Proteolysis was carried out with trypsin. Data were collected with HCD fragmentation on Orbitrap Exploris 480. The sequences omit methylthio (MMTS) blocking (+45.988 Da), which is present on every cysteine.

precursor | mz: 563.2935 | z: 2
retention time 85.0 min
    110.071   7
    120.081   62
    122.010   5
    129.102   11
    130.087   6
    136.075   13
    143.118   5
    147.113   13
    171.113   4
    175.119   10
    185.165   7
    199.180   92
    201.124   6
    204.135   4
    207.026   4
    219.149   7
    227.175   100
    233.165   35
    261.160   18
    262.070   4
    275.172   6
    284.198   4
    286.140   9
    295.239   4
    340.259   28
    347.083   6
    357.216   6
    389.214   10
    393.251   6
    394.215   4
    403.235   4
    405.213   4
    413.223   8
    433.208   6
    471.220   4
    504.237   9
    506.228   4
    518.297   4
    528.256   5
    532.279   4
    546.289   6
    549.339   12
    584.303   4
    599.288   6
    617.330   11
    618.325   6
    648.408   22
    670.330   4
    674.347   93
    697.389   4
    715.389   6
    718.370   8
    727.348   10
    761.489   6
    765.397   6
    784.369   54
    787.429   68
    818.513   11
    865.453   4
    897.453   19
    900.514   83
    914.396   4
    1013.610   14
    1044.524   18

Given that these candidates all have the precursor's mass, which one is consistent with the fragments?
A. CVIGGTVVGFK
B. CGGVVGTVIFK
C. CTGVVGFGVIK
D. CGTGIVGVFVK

Best fit: D
The b and y ion matches total 3 for A, 2 for B, 2 for C and 8 for D.

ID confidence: very high
Peak annotations: y1 +K = 147.11, y3 +FV = 393.25, y5 +GV = 549.34, y5^2 = 275.17, y6 +V = 648.41, y7 +I = 761.49, y8 +G = 818.51, b2 +CG = 207.03, y1-H2O = 129.10, y1-NH3 = 130.09, b4-H2O = 347.08, a1 = 122.01, immonium F = 120.08
Probably co-isolated: ILLLGLDNAGK (2+, m/z 563.85): y2 = 204.14, b2 = 227.18, b3 = 340.26, y4 = 389.21, y6 = 617.33, y7 = 674.35, y8 = 787.43, y9 = 900.51